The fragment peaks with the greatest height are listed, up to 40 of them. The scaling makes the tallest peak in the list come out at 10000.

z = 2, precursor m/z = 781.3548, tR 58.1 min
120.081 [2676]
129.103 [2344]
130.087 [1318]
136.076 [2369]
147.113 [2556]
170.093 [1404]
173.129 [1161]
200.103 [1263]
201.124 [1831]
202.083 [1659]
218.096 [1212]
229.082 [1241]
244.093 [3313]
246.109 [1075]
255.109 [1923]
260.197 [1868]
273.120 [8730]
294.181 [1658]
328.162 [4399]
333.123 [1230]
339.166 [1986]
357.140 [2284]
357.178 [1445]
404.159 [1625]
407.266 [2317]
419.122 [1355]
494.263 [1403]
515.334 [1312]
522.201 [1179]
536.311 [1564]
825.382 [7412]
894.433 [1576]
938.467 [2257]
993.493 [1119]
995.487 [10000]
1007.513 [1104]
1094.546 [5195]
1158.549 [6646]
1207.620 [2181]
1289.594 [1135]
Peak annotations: 147.113 [y1 +K], 260.197 [y2 +L], 407.266 [y3 +F], 536.311 [y4 +E], 825.382 [y7 +GCE], 938.467 [y8 +I], 995.487 [y9 +G], 1158.549 [y10 +Y], 1289.594 [y11 +M], 273.120 [b3 +ASN], 404.159 [b4 +M], 129.103 [y1-H2O], 130.087 [y1-NH3], 255.109 [b3-H2O], 202.083 [int(SN)], 333.123 [int(SNM)], 419.122 [int(GCEE)], 120.081 [imm(F)], 136.076 [imm(Y)]
Leading candidate: ASNMYGIGCEEFLK, near certain
Formula: C68H104N16O22S2 | Bonds covered: 9 of 13 | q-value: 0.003 | Precursor neutral mass: 1560.695 Da | Order taken from the database: A1-N3, G8-E10

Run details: Digestion: trypsin. Fragmentation mode: HCD.